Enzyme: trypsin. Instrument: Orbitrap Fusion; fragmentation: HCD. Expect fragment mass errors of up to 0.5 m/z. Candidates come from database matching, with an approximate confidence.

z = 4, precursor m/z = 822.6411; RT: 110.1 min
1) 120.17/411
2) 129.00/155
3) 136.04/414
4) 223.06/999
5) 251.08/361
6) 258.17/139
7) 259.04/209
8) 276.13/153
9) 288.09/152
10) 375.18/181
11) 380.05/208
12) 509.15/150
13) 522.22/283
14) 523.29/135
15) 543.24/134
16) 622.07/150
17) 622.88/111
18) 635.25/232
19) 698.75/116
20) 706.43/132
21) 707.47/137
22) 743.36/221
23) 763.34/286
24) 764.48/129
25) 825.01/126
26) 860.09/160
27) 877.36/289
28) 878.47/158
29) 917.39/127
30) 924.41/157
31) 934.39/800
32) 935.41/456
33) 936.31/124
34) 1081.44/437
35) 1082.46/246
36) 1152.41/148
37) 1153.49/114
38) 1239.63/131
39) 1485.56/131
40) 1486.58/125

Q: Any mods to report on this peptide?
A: No, none.

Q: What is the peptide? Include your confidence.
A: SYEELEENYTRAYSEALSAFGNGALFVEK - 0.99

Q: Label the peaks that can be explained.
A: F immonium = 120.17 | y1-H2O = 129.00 | Y immonium = 136.04 | a2 = 223.06 | b2 = 251.08 | y2-NH3 = 259.04 | y2 = 276.13 | y3 = 375.18 | b3 = 380.05 | b4 = 509.15 | y4 = 522.22 | b5 = 622.07 | y5 = 635.25 | y6 = 706.43 | b12++ = 743.36 | y7 = 763.34 | y7 M+1 = 764.48 | b13++ = 825.01 | y8 = 877.36 | y8 M+1 = 878.47 | y9-NH3 = 917.39 | y9 = 934.39 | y9 M+1 = 935.41 | y10 = 1081.44 | y10 M+1 = 1082.46 | y11 = 1152.41 | y11 M+1 = 1153.49 | y12 = 1239.63 | b12 = 1485.56 | b12 M+1 = 1486.58

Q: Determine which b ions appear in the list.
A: b2, b3, b4, b5, b12 and b13.

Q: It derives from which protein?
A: Pyruvate carboxylase (LOC108715122, A0A1L8GCZ4), residues 209 to 237; it is shared, with other genes numbering 1.

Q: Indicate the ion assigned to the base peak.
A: The annotation at m/z 223.06 is a2, which stands for the first 2 residues (SY), charge 1+, minus CO.

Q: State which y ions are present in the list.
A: y2, y3, y4, y5, y6, y7, y8, y9, y10, y11 and y12.